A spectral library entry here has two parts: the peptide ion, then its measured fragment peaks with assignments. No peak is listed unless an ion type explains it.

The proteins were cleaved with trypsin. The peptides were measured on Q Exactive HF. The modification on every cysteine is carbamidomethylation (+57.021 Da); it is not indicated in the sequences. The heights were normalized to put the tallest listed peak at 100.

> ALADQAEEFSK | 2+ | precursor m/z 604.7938
101.0707	14	imm(Q)
102.0549	12	imm(E)
120.0804	44	imm(F)
129.1019	78	y1-H2O
130.0859	25	y1-NH3
147.1124	44	y1
157.1330	100	a2
185.1278	65	b2
234.1440	16	y2
381.2124	18	y3
510.2531	16	y4
639.2980	9	y5
710.3345	22	y6
821.3686	11	y7-NH3
953.4197	19	y8
1024.4578	38	y9
Reliability: 99%